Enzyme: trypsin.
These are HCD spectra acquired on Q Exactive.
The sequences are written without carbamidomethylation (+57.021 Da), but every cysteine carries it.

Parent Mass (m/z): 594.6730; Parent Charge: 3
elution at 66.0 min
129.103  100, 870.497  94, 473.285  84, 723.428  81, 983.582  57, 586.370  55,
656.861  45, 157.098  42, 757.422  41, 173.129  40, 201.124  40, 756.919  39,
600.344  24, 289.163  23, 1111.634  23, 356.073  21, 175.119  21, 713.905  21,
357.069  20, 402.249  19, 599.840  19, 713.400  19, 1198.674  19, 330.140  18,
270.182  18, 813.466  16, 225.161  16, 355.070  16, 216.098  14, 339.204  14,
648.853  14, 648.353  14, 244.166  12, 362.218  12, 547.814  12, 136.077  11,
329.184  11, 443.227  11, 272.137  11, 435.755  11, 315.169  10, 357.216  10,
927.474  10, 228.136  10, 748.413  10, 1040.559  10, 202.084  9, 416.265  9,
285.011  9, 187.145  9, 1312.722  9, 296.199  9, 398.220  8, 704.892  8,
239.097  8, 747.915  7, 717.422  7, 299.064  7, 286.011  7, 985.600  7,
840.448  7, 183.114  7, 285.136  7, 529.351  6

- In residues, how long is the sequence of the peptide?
  A total of 16 residues.

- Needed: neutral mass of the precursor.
  Evaluating 3 × (m/z − 1.00728) gives 1780.997 Da.

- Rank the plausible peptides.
  GVLSLNSQLFHIAINR (0.99)

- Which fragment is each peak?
  175.119,y(1)
289.163,y(2)
402.249,y(3)
473.285,y(4)
586.370,y(5)
723.428,y(6)
362.218,y(6) 2+
870.497,y(7)
435.755,y(7) 2+
983.582,y(8)
1111.634,y(9)
1198.674,y(10)
599.840,y(10) 2+
1312.722,y(11)
656.861,y(11) 2+
713.400,y(12) 2+
756.919,y(13) 2+
813.466,y(14) 2+
157.098,b(2)
270.182,b(3)
357.216,b(4)
272.137,y(2)-NH3
547.814,y(9)-NH3 2+
648.353,y(11)-NH3 2+
704.892,y(12)-NH3 2+
747.915,y(13)-H2O 2+
748.413,y(13)-NH3 2+
339.204,b(4)-H2O
129.103,a(2)
173.129,int LS-CO
183.114,int LS-H2O
201.124,int LS
202.084,int NS
216.098,int SQ
228.136,int LN
285.136,int FH
315.169,int SLN
329.184,int SQL
330.140,int NSQ
398.220,int LFH
443.227,int LNSQ
600.344,y(10) 2+ isotope
648.853,y(11)-NH3 2+ isotope
713.905,y(12) 2+ isotope
757.422,y(13) 2+ isotope

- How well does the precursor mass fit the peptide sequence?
  Using the theoretical m/z of 594.6722, one obtains an error of +1.3 ppm.